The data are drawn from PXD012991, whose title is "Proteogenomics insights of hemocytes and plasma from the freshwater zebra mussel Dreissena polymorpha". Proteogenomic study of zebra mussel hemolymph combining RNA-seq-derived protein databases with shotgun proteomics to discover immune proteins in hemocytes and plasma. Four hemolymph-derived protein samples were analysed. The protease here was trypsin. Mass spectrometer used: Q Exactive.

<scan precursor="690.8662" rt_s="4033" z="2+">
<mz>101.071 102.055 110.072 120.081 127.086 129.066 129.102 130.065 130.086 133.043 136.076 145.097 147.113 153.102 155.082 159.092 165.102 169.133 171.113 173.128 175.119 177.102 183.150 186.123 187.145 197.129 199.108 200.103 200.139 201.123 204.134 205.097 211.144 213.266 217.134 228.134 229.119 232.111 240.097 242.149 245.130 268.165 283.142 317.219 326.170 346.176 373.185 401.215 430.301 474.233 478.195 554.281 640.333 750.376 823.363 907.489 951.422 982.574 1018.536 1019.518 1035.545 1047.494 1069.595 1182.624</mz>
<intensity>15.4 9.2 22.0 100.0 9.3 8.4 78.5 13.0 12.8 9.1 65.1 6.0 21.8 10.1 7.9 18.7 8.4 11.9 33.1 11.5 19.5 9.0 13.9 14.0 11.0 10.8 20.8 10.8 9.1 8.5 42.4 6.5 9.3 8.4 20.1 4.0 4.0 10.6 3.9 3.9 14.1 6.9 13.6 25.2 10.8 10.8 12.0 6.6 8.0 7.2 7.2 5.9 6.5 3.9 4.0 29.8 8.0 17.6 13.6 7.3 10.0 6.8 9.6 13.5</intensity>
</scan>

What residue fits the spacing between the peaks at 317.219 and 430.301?
The residue matching the gap of 113.082 is leucine or isoleucine (L/I), residue mass 113.084.

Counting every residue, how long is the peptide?
It contains 12 residues.

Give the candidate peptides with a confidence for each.
  TPFQGYEQILGK (fairly confident, 90%)

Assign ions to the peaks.
147.113 -> y1+ +K, 204.134 -> y2+ +G, 317.219 -> y3+ +L, 430.301 -> y4+ +I, 907.489 -> y8+, 1035.545 -> y9+ +Q, 1182.624 -> y10+ +F, 640.333 -> y11++ +P, 199.108 -> b2+ +TP, 346.176 -> b3+ +F, 474.233 -> b4+ +Q, 823.363 -> b7+ +GYE, 951.422 -> b8+ +Q, 129.102 -> y1-H2O+, 130.086 -> y1-NH3+, 186.123 -> y2-H2O+, 171.113 -> a2+, 217.134 -> PF-CO internal, 242.149 -> QI internal, 245.130 -> PF internal, 373.185 -> PFQ internal, 478.195 -> QGYE internal, 101.071 -> imm. Q, 102.055 -> imm. E, 120.081 -> imm. F, 136.076 -> imm. Y

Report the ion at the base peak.
The peak at m/z 120.081 is the ion imm. F, which here means the immonium ion of phenylalanine.